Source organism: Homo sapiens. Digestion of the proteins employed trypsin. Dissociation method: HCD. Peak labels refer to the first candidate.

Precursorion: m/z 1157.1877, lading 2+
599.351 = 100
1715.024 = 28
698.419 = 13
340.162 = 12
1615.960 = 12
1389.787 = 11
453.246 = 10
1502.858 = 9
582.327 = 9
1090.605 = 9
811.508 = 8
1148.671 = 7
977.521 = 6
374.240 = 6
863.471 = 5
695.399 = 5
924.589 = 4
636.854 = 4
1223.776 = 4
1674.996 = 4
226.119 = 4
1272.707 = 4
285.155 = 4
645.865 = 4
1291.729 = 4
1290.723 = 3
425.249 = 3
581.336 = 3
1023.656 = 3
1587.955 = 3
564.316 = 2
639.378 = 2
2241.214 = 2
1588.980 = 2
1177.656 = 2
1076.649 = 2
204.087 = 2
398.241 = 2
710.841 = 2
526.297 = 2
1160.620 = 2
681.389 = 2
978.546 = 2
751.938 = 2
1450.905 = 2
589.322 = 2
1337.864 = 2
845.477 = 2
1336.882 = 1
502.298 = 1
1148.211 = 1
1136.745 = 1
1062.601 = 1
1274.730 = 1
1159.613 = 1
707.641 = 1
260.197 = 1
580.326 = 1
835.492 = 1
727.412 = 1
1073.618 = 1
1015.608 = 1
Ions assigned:
y2 +LK: 260.197
y3 +N: 374.240
y4 +Q: 502.298
y5 +P: 599.351
y6 +V: 698.419
y7 +L: 811.508
y8 +I: 924.589
y9 +V: 1023.656
y10 +L: 1136.745
y11 +S: 1223.776
y13 +NL: 1450.905
y14 +H: 1587.955
y15 +S: 1674.996
b3 +VGQ: 285.155
b4 +L: 398.241
b5 +Q: 526.297
b6 +L: 639.378
b8 +SH: 863.471
b9 +N: 977.521
b10 +L: 1090.605
b11²⁺ +S: 589.322
b12 +L: 1290.723
b12²⁺: 645.865
b13 +V: 1389.787
b13²⁺: 695.399
b14 +I: 1502.858
b14²⁺: 751.938
b15 +L: 1615.960
b16 +V: 1715.024
y5-NH3: 582.327
y6-NH3: 681.389
b8-H2O: 845.477
b11-H2O: 1159.613
b11-NH3: 1160.620
b11-H2O²⁺: 580.326
b12-H2O: 1272.707
b12-H2O²⁺: 636.854
a10: 1062.601
precursor-NH3²⁺: 1148.671
PQ internal: 226.119
PQN internal: 340.162
PQNL internal: 453.246
b12 iso1: 1291.729
Proposed peptide: VGQLQLSHNLSLVILVPQNLK
Match confidence: near certain
Modified residues: none; Elemental formula: C105H181N29O29; Calculated monoisotopic mass: 2312.3580 Da; Mass error: +1.2 ppm; Share of listed intensity explained: 91%; Bond coverage: 17 of 20; Source protein: Plasma protease C1 inhibitor (SERPING1, P05155); Protein positions: 344-364; Precursor neutral mass: 2312.361 Da